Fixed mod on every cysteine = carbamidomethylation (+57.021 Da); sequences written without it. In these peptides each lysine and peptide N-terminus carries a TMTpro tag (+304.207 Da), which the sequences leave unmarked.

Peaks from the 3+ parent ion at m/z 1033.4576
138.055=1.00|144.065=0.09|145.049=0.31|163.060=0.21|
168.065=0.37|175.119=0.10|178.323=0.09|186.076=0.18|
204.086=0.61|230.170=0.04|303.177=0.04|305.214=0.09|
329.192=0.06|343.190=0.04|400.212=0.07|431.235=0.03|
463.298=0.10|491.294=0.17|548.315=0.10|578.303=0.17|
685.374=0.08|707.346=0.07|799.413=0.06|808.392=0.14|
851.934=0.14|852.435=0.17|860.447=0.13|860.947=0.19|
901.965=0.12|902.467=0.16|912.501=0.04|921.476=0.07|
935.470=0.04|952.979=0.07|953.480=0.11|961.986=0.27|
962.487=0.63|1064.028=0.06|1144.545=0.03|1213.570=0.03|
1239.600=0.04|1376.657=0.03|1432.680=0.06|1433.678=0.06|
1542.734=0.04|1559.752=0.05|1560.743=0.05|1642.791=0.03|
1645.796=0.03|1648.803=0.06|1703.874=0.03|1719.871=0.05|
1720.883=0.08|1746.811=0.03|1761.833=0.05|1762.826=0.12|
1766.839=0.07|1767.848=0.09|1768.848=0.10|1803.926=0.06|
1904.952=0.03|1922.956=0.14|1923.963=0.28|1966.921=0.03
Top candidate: WGHN(+1378.48)ITEFQQR
ID confidence: 90%
Mods: an N-glycan of composition HexNAc2Hex6 on N4; Monoisotopic mass: 3097.3570 Da; Share of listed intensity explained: 59%; Cleavages seen: 10 of 10; Organism: Homo sapiens; Observed mass: 3097.351 Da
Peak annotations: HexNAc fragment oxonium = 138.055, HexNAc oxonium = 204.086, HexNAc-2H2O oxonium = 168.065, Y1 isotope = 1923.963, Y1++ = 961.986, Y0++ isotope = 860.947, HexNAc-H2O oxonium = 186.076, b1 = 491.294, y4 = 578.303, y6 = 808.392, Y1 = 1922.956, Y0++ = 860.447, a1 = 463.298, y1 = 175.119, b2 = 548.315, tag ion = 305.214, HexNAc fragment oxonium = 144.065, Y0 isotope = 1720.883, b3 = 685.374, y5 = 707.346, y7 = 921.476, b4++ = 400.212, b4 = 799.413, Y0 = 1719.871, b3++ = 343.190, b5 = 912.501, y2 = 303.177, Y3++ = 1144.545, y3 = 431.235

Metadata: Derived from Homo sapiens. Cells lysed in SDC/SLS phase-transfer buffer, reduced, alkylated, Lys-C/trypsin digested, TMTpro 18-plex labelled, pooled, high-pH reversed-phase fractionated into 8 fractions; nano-LC C18 50 min gradient, Orbitrap Fusion Lumos DDA HCD MS2. Recorded for this sample: strain: SK-N-BE(2)C; material: cells; medium: DMEM with 10% fetal bovine serum; mixed conditions: Regorafenib vs DMSO vehicle, DHODH shRNA knockdown vs LacZ control; fraction: fraction 7. The proteins underwent trypsin digestion. Instrument = Orbitrap Fusion Lumos; fragmentation = HCD.